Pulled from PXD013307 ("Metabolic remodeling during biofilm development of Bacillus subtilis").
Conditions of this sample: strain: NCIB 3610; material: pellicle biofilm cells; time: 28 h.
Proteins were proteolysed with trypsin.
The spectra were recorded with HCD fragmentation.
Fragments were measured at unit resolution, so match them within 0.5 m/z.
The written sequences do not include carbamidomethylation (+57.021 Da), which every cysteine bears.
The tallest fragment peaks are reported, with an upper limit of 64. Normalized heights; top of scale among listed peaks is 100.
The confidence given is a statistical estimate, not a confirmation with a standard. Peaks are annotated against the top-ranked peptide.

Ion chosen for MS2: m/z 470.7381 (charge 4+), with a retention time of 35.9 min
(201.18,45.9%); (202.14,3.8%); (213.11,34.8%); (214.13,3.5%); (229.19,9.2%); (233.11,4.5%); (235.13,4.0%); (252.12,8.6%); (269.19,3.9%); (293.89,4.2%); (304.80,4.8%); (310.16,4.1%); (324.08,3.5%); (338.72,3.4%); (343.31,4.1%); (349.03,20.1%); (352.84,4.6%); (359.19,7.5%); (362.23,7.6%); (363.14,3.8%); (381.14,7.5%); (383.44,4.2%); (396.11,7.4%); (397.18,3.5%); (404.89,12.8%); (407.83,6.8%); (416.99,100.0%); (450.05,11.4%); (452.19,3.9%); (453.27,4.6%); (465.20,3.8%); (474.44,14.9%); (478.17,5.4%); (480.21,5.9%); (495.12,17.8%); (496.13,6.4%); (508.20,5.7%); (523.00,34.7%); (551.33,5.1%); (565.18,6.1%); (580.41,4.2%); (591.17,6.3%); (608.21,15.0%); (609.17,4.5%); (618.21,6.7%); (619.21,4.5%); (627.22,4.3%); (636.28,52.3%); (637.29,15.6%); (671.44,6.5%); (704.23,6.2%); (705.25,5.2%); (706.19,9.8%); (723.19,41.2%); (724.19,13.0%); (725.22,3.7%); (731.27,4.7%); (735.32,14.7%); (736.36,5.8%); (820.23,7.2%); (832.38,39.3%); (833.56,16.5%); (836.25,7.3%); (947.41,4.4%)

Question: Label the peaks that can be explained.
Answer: 416.99: y7^2; 636.28: y5; 201.18: a2; 723.19: b6; 832.38: y7; 523.00: y9^2; 349.03: y9^3; 833.56: y7 iso1; 637.29: y5 iso1; 608.21: b5; 474.44: y8^2; 735.32: y6; 724.19: b6 iso1; 450.05: y3; 706.19: b6-NH3; 229.19: b2; 836.25: b7; 618.21: y5-H2O; 591.17: b5-NH3; 565.18: y4; 480.21: b4; 736.36: y6 iso1; 609.17: b5 iso1; 947.41: y8

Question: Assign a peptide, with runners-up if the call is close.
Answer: DLNHQDLPDPVADRFK, secure, 99%

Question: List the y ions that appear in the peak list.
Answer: y3, y4, y5, y6, y7, y8 and y9.